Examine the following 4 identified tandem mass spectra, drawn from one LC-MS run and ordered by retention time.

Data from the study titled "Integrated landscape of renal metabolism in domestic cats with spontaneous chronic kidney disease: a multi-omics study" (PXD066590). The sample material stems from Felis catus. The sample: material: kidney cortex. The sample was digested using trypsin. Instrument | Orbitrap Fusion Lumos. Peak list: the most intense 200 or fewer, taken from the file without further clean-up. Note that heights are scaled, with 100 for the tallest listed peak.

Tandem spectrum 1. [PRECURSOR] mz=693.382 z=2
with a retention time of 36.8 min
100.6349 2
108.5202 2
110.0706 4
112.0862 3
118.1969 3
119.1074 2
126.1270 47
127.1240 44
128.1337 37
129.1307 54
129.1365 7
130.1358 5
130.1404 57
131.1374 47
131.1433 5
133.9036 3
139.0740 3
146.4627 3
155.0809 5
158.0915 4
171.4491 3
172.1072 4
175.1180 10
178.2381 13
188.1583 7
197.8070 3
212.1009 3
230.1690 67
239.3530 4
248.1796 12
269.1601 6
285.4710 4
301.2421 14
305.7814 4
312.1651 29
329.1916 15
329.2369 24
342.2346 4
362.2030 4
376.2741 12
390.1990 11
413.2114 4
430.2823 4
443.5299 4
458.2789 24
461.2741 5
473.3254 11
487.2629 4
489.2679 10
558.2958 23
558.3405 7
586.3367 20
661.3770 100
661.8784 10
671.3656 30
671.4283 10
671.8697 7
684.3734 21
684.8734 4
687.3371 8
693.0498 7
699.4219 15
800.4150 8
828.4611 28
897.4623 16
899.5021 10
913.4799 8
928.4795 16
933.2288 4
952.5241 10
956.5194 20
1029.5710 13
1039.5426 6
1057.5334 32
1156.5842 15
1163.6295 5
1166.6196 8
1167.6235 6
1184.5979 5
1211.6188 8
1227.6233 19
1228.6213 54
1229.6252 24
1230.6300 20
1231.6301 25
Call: [+229.1629]-VEQIEAGTPGR
Confidence in the match: secure
Bond coverage: 9 of 10
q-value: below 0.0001
From protein: Thioredoxin reductase 1, cytoplasmic (TXNRD1, A0ABI7XWG7)
Position in protein: 421-431
Residues the ladder does not order: P9-G10
Labelled peaks: 175.1180 y1, 329.1916 y3, 487.2629 y5, 558.2958 y6, 687.3371 y7, 800.4150 y8, 928.4795 y9, 329.2369 b1, 458.2789 b2, 586.3367 b3, 699.4219 b4, 828.4611 b5, 899.5021 b6, 956.5194 b7, 158.0915 y1-NH3, 312.1651 y3-NH3, 413.2114 y4-NH3, 301.2421 a1, 430.2823 a2, 558.3405 a3, 671.4283 a4, 684.3734 prec-H2O++, 112.0862 R-NH3 immonium, 230.1690 intact tag, 126.1270 tag reporter, 127.1240 tag reporter, 128.1337 tag reporter, 129.1307 tag reporter, 129.1365 tag reporter, 130.1358 tag reporter, 130.1404 tag reporter, 131.1374 tag reporter, 131.1433 tag reporter, 684.8734 prec-H2O++ M+1

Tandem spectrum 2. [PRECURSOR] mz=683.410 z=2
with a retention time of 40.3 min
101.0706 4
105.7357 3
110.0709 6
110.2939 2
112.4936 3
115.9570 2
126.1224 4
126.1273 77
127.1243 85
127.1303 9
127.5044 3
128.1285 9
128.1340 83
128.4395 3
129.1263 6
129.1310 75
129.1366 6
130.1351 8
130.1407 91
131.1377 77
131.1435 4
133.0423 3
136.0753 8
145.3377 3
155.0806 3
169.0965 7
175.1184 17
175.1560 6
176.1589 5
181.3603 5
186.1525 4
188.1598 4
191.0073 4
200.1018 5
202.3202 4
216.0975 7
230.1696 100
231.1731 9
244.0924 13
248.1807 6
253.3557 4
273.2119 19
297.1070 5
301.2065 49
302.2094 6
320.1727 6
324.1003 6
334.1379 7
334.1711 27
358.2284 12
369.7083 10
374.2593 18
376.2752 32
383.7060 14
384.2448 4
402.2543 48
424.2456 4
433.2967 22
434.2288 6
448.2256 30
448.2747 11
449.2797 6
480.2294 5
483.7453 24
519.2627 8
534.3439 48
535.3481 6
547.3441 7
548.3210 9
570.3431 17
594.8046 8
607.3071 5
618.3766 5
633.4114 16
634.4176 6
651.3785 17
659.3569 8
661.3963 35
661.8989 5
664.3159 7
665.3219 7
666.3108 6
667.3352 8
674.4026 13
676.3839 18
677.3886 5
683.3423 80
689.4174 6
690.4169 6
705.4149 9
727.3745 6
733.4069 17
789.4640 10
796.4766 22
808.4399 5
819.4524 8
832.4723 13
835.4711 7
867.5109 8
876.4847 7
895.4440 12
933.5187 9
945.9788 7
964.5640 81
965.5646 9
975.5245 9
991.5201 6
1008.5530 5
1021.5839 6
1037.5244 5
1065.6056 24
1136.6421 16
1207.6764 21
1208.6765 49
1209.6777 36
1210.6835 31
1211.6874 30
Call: [+229.1629]-ATPAYVTGK[+229.1629]
Confidence in the match: secure
Bond coverage: 8 of 8
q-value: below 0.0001
From protein: V-type proton ATPase subunit a (ATP6V0A4, A0ABI7WKZ2)
Position in protein: 169-177
Residues the ladder does not order: none
Labelled peaks: 376.2752 y1, 433.2967 y2, 534.3439 y3, 633.4114 y4, 796.4766 y5, 867.5109 y6, 964.5640 y7, 1065.6056 y8, 301.2065 b1, 402.2543 b2, 570.3431 b4, 733.4069 b5, 832.4723 b6, 933.5187 b7, 384.2448 b2-H2O, 273.2119 a1, 374.2593 a2, 705.4149 a5, 674.4026 prec-H2O++, 136.0753 Y immonium, 230.1696 intact tag, 126.1224 tag reporter, 126.1273 tag reporter, 127.1243 tag reporter, 127.1303 tag reporter, 128.1285 tag reporter, 128.1340 tag reporter, 129.1263 tag reporter, 129.1310 tag reporter, 129.1366 tag reporter, 130.1351 tag reporter, 130.1407 tag reporter, 131.1377 tag reporter, 131.1435 tag reporter, 231.1731 intact tag M+1, 302.2094 b1 M+1, 535.3481 y3 M+1, 634.4176 y4 M+1, 965.5646 y7 M+1
Probably mixed in: [+229.1629]-AFVEAQNK[+229.1629], 2+, precursor 682.90. Ions: 448.2747 b2, 547.3441 b3, 618.3766 y3, 676.3839 b4, 689.4174 y4

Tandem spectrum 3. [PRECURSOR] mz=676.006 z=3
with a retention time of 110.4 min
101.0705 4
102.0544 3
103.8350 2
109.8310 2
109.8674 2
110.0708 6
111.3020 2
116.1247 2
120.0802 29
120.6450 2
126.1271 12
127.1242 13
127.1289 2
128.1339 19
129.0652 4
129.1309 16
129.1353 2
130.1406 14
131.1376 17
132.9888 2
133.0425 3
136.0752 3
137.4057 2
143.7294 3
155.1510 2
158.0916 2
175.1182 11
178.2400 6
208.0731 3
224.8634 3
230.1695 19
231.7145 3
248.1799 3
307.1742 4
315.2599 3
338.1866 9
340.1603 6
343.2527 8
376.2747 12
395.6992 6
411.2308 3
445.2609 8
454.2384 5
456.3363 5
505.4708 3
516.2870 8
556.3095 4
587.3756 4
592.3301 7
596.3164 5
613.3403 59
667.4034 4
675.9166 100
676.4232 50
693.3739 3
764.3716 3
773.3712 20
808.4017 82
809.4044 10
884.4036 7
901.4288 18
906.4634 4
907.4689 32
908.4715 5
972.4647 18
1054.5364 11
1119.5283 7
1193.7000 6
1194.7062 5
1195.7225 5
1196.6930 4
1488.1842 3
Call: [+229.1629]-GGTFTDVFAQC[+57.0215]PGGQVR
Confidence in the match: secure
Bond coverage: 11 of 16
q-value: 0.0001
From protein: 5-oxoprolinase, ATP-hydrolysing (OPLAH, A0ABI7VT47)
Position in protein: 134-150
Residues the ladder does not order: G1-T3, G13-V16
Labelled peaks: 175.1182 y1, 516.2870 y5, 613.3403 y6, 307.1742 y6++, 773.3712 y7, 901.4288 y8, 972.4647 y9, 1119.5283 y10, 445.2609 b3, 592.3301 b4, 693.3739 b5, 808.4017 b6, 907.4689 b7, 1054.5364 b8, 158.0916 y1-NH3, 596.3164 y6-NH3, 884.4036 y8-NH3, 340.1603 internal-PGGQ, 101.0705 Q immonium, 120.0802 F immonium, 133.0425 C(cam) immonium, 230.1695 intact tag, 126.1271 tag reporter, 127.1242 tag reporter, 127.1289 tag reporter, 128.1339 tag reporter, 129.1309 tag reporter, 129.1353 tag reporter, 130.1406 tag reporter, 131.1376 tag reporter, 809.4044 b6 M+1, 908.4715 b7 M+1

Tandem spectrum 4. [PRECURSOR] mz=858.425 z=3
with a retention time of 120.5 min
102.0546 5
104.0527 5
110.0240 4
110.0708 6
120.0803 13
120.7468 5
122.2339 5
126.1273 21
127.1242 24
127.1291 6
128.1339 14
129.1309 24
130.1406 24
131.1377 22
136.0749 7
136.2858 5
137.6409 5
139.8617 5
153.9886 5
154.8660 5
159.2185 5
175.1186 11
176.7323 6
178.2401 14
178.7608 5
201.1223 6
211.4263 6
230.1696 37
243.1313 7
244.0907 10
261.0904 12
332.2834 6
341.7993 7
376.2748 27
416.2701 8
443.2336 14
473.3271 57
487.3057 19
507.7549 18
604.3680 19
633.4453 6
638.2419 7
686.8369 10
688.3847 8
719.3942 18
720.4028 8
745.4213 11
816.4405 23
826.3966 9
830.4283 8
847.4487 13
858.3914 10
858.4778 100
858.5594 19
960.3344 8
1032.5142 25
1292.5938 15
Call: [+229.1629]-SVASNQSEMEFSSLQDMPK[+229.1629]
Confidence in the match: secure
Bond coverage: 11 of 18
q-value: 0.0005
From protein: DBC1/CARP1 catalytically inactive NUDIX hydrolase domain-containing protein (CCAR2, A0ABI8A8M2)
Position in protein: 670-688
Residues the ladder does not order: S1-V2, S4-N5, S7-E8, M9-E10, F11-L14
Labelled peaks: 376.2748 y1, 473.3271 y2, 604.3680 y3, 719.3942 y4, 847.4487 y5, 416.2701 b2, 487.3057 b3, 688.3847 b5, 816.4405 b6, 1032.5142 b8, 1292.5938 b10, 830.4283 y5-NH3, 201.1223 internal-SL, 244.0907 internal-QD, 261.0904 internal-EM, 102.0546 E immonium, 104.0527 M immonium, 120.0803 F immonium, 230.1696 intact tag, 126.1273 tag reporter, 127.1242 tag reporter, 127.1291 tag reporter, 128.1339 tag reporter, 129.1309 tag reporter, 130.1406 tag reporter, 131.1377 tag reporter, 720.4028 y4 M+1